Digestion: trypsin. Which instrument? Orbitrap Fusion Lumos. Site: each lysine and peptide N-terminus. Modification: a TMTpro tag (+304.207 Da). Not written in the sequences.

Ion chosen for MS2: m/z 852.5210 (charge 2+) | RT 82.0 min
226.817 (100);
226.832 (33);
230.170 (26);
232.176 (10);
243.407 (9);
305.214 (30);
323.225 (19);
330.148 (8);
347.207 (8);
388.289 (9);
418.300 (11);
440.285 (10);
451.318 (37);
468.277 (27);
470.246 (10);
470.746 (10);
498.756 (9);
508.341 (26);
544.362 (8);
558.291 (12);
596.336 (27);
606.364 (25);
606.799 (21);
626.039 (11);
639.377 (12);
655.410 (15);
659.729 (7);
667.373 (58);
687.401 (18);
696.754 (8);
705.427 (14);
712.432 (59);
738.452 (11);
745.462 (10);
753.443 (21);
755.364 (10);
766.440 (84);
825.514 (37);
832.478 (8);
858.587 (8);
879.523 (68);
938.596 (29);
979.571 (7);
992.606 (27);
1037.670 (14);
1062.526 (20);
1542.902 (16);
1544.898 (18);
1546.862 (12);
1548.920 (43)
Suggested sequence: YQAVIIGFGK
Chance of being right: 0.99
Modifications: only the fixed ones
Monoisotopic mass: 1703.0267 Da
Error: +0.4 ppm
Identified fragments:
- b4, 766.440
- b5, 879.523
- y4, 712.432
- b3, 667.373
- y1, 451.318
- y5, 825.514
- whole tag, 305.214
- y6, 938.596
- b1, 468.277
- b6, 992.606
- b2, 596.336
- y2, 508.341
- y3, 655.410
- y7, 1037.670
- a3, 639.377
- a1, 440.285